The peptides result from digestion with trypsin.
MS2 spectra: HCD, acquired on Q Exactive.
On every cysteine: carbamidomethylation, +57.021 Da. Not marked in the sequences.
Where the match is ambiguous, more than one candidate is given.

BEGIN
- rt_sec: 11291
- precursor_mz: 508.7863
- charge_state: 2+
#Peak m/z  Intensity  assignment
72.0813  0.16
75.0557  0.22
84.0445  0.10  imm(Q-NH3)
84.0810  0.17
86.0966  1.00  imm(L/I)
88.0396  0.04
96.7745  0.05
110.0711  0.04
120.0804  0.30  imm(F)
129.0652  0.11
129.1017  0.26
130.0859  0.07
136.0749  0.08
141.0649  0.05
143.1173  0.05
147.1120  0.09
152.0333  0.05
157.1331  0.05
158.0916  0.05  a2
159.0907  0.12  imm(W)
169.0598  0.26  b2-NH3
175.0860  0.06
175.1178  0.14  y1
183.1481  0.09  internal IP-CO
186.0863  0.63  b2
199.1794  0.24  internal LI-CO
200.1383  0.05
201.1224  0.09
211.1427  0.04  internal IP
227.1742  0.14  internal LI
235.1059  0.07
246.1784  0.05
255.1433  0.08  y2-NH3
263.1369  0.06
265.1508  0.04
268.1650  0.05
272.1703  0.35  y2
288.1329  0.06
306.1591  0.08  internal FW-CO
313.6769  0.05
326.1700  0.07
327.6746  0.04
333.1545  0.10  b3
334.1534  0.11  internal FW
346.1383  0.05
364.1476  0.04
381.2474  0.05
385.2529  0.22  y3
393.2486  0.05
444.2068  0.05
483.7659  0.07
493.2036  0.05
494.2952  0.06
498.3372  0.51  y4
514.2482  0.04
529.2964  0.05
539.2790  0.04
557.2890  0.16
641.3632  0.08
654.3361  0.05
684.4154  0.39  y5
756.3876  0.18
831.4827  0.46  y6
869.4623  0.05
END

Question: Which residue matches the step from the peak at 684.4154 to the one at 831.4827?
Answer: The observed gap, 147.0673, agrees with the residue mass of phenylalanine (F), 147.0684.

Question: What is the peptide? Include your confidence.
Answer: GQFWLIPR [99%]

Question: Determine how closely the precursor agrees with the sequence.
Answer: Error in ppm: -2.2 (calculated m/z 508.7874).